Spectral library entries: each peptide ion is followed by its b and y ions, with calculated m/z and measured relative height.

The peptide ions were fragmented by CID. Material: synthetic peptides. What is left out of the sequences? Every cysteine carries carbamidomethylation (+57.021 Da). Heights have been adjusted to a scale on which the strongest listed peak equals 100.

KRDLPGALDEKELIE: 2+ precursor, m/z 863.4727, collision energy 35
261.145 (1) "y2" / 285.203 (2) "b2" / 374.229 (1) "y3" / 400.230 (9) "b3" /
426.259 (1) "b8²⁺" / 438.221 (1) "y7²⁺" / 503.271 (1) "y4" / 513.314 (13) "b4" /
530.282 (1) "y9²⁺" / 548.293 (2) "b10²⁺" / 607.319 (1) "y11²⁺" / 610.367 (3) "b5" /
612.341 (8) "b11²⁺" / 631.366 (5) "y5" / 663.861 (1) "y12²⁺" / 676.862 (22) "b12²⁺" /
721.375 (1) "y13²⁺" / 733.404 (72) "b13²⁺" / 738.426 (8) "b7" / 760.409 (14) "y6" /
789.946 (100) "b14²⁺" / 799.425 (11) "y14²⁺" / 851.510 (8) "b8" / 875.436 (1) "y7" /
966.537 (39) "b9" / 988.520 (2) "y8" / 1059.557 (1) "y9" / 1095.579 (12) "b10" /
1116.578 (1) "y10" / 1213.631 (7) "y11" / 1223.674 (8) "b11" / 1326.715 (6) "y12" /
1352.717 (3) "b12" / 1441.742 (1) "y13" / 1465.801 (1) "b13" / 1578.885 (1) "b14" /
1597.843 (1) "y14"

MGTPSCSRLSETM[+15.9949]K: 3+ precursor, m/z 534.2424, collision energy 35
189.069 (2) "b2" / 198.102 (1) "y3²⁺" / 290.117 (11) "b3" / 294.148 (1) "y2" /
306.139 (1) "y5²⁺" / 387.170 (1) "b4" / 395.196 (2) "y3" / 439.186 (2) "b8²⁺" /
440.731 (1) "y7²⁺" / 474.202 (1) "b5" / 539.244 (1) "b10²⁺" / 564.263 (2) "y9²⁺" /
603.766 (1) "b11²⁺" / 607.779 (9) "y10²⁺" / 611.271 (1) "y5" / 634.232 (2) "b6" /
654.290 (1) "b12²⁺" / 656.305 (100) "y11²⁺" / 706.829 (15) "y12²⁺" / 721.264 (1) "b7" /
724.355 (1) "y6" / 735.340 (48) "y13²⁺" / 877.365 (1) "b8" / 880.456 (1) "y7" /
990.450 (1) "b9"

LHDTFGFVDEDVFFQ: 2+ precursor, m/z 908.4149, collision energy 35
294.145 (28) "y2" / 366.177 (2) "b3" / 441.213 (28) "y3" / 459.229 (5) "b8²⁺" /
467.225 (3) "b4" / 540.282 (5) "y4" / 581.264 (1) "b10²⁺" / 614.293 (12) "b5" /
655.309 (6) "y5" / 671.315 (8) "b6" / 688.312 (8) "b12²⁺" / 761.846 (19) "b13²⁺" /
784.351 (26) "y6" / 818.383 (39) "b7" / 835.380 (60) "b14²⁺" / 851.873 (4) "y14²⁺" /
899.378 (21) "y7" / 917.452 (33) "b8" / 998.447 (22) "y8" / 1032.479 (19) "b9" /
1145.515 (4) "y9" / 1161.521 (22) "b10" / 1202.536 (13) "y10" / 1276.548 (21) "b11" /
1349.605 (6) "y11" / 1375.616 (100) "b12" / 1450.652 (2) "y12" / 1522.685 (93) "b13" /
1565.679 (3) "y13" / 1669.753 (37) "b14"

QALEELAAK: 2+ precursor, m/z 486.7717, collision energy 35
147.113 (6) "y1" / 200.103 (10) "b2" / 218.150 (22) "y2" / 266.160 (1) "y5²⁺" /
289.187 (40) "y3" / 313.187 (7) "b3" / 330.682 (1) "y6²⁺" / 387.224 (59) "y7²⁺" /
402.271 (50) "y4" / 422.742 (2) "y8²⁺" / 442.230 (2) "b4" / 531.314 (100) "y5" /
571.272 (2) "b5" / 660.356 (68) "y6" / 684.356 (2) "b6" / 755.393 (2) "b7" /
773.440 (30) "y7" / 826.430 (3) "b8" / 844.477 (3) "y8"

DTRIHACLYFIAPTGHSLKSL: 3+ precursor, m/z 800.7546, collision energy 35
243.637 (1) "b4²⁺" / 312.167 (1) "b5²⁺" / 347.229 (4) "y3" / 371.216 (1) "y7²⁺" /
373.183 (1) "b3" / 427.701 (11) "b7²⁺" / 460.313 (1) "y4" / 470.267 (23) "y9²⁺" /
484.243 (19) "b8²⁺" / 486.267 (2) "b4" / 505.785 (11) "y10²⁺" / 547.345 (5) "y5" /
562.327 (3) "y11²⁺" / 565.774 (66) "b9²⁺" / 623.326 (8) "b5" / 635.861 (5) "y12²⁺" /
639.308 (83) "b10²⁺" / 684.404 (5) "y6" / 694.363 (8) "b6" / 695.850 (92) "b11²⁺" /
717.393 (8) "y13²⁺" / 731.369 (76) "b12²⁺" / 741.425 (7) "y7" / 773.935 (7) "y14²⁺" /
779.895 (8) "b13²⁺" / 830.419 (3) "b14²⁺" / 842.473 (4) "y8" / 854.394 (5) "b7" /
858.930 (2) "b15²⁺" / 927.459 (15) "b16²⁺" / 939.526 (100) "y9" / 957.998 (3) "y17²⁺" /
967.478 (8) "b8" / 970.975 (4) "b17²⁺" / 1010.563 (53) "y10" / 1014.540 (6) "y18²⁺" /
1027.517 (20) "b18²⁺" / 1091.565 (17) "b19²⁺" / 1092.591 (6) "y19²⁺" / 1123.647 (20) "y11" /
1130.541 (11) "b9" / 1135.081 (3) "b20²⁺" / 1270.715 (9) "y12" / 1277.609 (6) "b10" /
1390.694 (6) "b11" / 1433.779 (3) "y13" / 1461.731 (8) "b12" / 1546.863 (1) "y14" /
1716.853 (1) "b15"

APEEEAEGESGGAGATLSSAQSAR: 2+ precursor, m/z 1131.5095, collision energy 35
333.188 (3) "y3" / 461.247 (6) "y4" / 532.284 (10) "y5" / 556.225 (16) "b5" /
617.313 (1) "y14²⁺" / 619.316 (34) "y6" / 627.262 (5) "b6" / 660.829 (2) "y15²⁺" /
706.348 (95) "y7" / 756.305 (28) "b7" / 813.326 (5) "b8" / 818.382 (1) "y18²⁺" /
819.432 (39) "y8" / 920.480 (48) "y9" / 942.369 (42) "b9" / 982.943 (3) "y21²⁺" /
991.517 (22) "y10" / 1029.401 (22) "b10" / 1048.538 (83) "y11" / 1119.575 (10) "y12" /
1176.597 (36) "y13" / 1214.481 (31) "b13" / 1233.618 (66) "y14" / 1271.502 (9) "b14" /
1320.650 (100) "y15" / 1342.539 (16) "b15" / 1443.587 (11) "b16" / 1449.693 (22) "y16" /
1506.714 (82) "y17" / 1635.757 (30) "y18" / 1706.794 (26) "y19" / 1730.735 (4) "b19" /
1801.772 (9) "b20" / 1835.837 (7) "y20" / 1929.831 (10) "b21" / 1964.879 (4) "y21"